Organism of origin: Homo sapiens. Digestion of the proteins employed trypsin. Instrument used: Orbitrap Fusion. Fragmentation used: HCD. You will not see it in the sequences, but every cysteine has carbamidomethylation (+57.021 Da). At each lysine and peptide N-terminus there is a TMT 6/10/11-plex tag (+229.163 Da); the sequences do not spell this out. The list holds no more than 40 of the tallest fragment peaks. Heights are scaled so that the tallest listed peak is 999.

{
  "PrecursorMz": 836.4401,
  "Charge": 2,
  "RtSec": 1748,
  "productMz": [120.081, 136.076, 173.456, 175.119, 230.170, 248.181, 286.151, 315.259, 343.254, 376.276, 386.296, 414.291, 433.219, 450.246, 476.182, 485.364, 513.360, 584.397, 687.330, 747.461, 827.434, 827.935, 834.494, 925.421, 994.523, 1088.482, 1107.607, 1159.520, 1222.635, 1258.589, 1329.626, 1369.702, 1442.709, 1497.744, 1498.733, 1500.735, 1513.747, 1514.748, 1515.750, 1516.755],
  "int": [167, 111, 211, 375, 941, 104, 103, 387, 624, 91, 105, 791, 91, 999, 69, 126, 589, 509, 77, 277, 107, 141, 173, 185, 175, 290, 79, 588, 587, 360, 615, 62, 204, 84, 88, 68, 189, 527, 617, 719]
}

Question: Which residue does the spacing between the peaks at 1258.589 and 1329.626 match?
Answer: Delta = 71.037; match: alanine (A) (residue mass 71.037).

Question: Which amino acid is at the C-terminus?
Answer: R, that is, arginine.

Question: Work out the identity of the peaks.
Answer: {"y1": 175.119, "y3": 450.246, "y7": 925.421, "y8": 1088.482, "y9": 1159.520, "y10": 1258.589, "y11": 1329.626, "b1": 343.254, "b2": 414.291, "b3": 513.360, "b4": 584.397, "b5": 747.461, "b6": 834.494, "b7": 994.523, "b8": 1107.607, "b9": 1222.635, "b10": 1369.702, "y2-NH3": 286.151, "y3-NH3": 433.219, "a1": 315.259, "a2": 386.296, "a3": 485.364, "p-H2O²⁺": 827.434, "SCLD internal": 476.182, "imm. F": 120.081, "imm. Y": 136.076, "intact tag": 230.170, "p-H2O²⁺ M+1": 827.935}

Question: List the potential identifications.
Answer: LAVAYSCLDFQR
Est. probability: 0.99

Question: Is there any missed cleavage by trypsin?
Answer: None present.

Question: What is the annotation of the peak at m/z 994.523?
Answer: m/z: 994.523 | Ion: b7 | Description: the first 7 residues (LAVAYSC), charge 1+

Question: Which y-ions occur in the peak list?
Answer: y1, y3, y7, y8, y9, y10 and y11.